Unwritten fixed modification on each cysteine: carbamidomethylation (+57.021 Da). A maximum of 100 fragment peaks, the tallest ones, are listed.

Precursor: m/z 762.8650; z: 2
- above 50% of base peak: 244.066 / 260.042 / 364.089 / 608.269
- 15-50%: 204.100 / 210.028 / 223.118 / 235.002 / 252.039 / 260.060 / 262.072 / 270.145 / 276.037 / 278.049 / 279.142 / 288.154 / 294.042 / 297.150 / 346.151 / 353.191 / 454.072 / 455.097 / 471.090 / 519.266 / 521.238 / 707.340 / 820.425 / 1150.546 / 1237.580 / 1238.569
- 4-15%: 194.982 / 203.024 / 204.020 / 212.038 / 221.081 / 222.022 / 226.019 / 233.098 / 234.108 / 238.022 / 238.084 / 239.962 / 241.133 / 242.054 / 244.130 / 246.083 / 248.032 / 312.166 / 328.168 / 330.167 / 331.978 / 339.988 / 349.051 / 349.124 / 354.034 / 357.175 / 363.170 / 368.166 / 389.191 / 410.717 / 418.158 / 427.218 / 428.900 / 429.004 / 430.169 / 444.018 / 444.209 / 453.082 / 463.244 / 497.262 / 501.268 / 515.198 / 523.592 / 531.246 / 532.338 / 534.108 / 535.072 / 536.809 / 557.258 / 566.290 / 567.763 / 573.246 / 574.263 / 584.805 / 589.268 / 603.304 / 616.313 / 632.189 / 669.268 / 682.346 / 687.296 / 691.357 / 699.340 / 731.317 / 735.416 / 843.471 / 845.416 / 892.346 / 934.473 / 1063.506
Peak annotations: 521.238 is y4; 608.269 is y5; 707.340 is y6; 820.425 is y7; 410.717 is y7^2+; 934.473 is y8; 1063.506 is y9; 1150.546 is y10; 1237.580 is y11; 288.154 is b3; 244.130 is y2-H2O; 270.145 is b3-H2O; 357.175 is b4-H2O; 444.209 is b5-H2O; 573.246 is b6-H2O; 687.296 is b7-H2O; 418.158 is int. SSEN
Peptide: SSLSSENLVSCVDK, 99%
Precursor error: +1.1 ppm
Cleavages seen: 8 of 13
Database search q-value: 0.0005
From protein: Long-chain-fatty-acid--CoA ligase 2 (FAA2, P39518)
Organism: Saccharomyces cerevisiae

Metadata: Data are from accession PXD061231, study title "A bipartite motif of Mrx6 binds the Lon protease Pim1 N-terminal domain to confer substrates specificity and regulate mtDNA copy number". Origin (species): Saccharomyces cerevisiae. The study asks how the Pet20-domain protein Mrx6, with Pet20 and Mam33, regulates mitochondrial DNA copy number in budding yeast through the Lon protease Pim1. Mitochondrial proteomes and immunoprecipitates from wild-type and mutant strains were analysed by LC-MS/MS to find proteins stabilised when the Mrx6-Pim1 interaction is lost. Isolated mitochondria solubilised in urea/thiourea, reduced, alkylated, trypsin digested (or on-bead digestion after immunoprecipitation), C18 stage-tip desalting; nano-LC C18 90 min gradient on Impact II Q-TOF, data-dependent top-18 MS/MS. The sample was digested using trypsin. Which instrument? impact II. Fragments with a clear isotope pattern were recalculated as singly charged ions.